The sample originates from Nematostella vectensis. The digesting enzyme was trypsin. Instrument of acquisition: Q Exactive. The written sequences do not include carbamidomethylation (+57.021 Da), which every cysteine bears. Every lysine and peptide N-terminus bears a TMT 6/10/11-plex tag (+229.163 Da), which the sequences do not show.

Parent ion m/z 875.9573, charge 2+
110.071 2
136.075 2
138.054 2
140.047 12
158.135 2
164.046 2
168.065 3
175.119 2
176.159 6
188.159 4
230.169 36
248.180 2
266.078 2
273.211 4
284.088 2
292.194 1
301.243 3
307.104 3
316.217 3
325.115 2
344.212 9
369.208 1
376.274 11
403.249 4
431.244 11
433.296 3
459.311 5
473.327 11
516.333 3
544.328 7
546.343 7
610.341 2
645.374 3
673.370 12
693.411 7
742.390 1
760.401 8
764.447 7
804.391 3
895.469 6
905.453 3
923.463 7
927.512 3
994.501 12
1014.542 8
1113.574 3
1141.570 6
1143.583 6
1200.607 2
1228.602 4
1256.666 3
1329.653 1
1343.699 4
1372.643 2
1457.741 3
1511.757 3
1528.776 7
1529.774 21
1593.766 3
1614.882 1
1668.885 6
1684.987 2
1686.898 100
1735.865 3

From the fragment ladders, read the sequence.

The 2+ precursor at m/z 875.9573 corresponds to a neutral mass of 1749.900 Da.

Stepping through the b ions from the N-terminus, beginning from a proton (1.007):
b1 344.212: +343.205 = N with the terminal +229.16
b2 431.244: +87.032 = S
b3 544.328: +113.084 = L/I
b4 673.370: +129.042 = E
b5 760.401: +87.031 = S
b6 923.463: +163.062 = Y
b7 994.501: +71.038 = A
b8 1141.570: +147.069 = F
b9 1228.602: +87.032 = S
What is left from the last b ion to MH+ less water: 504.29 = a gap that may be K(+229.16) + M(+15.99) (this step gives no order)

Reading, N- to C-terminus: NSLESYAFS[504.29 Da] (unresolved stretches are given as masses). Each L may be isoleucine.

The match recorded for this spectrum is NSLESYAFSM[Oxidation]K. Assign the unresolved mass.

- M[Oxidation]K[TMT6plex]: calculated 504.293, observed 504.29
Calculated mass 1749.901 Da; observed 1749.900 Da.

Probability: 0.99
Fragment matches: 136.075 (imm. Y), 230.169 (cleaved tag), 316.217 (a1), 344.212 (b1), 376.274 (y1), 403.249 (a2), 431.244 (b2), 459.311 (y2-CH4SO), 516.333 (a3), 544.328 (b3), 546.343 (y3-CH4SO), 610.341 (y3), 645.374 (a4), 673.370 (b4), 693.411 (y4-CH4SO), 742.390 (b5-H2O), 760.401 (b5), 764.447 (y5-CH4SO), 895.469 (a6), 905.453 (b6-H2O), 923.463 (b6), 927.512 (y6-CH4SO), 994.501 (b7), 1014.542 (y7-CH4SO), 1113.574 (a8), 1141.570 (b8), 1143.583 (y8-CH4SO), 1200.607 (a9), 1228.602 (b9), 1256.666 (y9-CH4SO), 1343.699 (y10-CH4SO)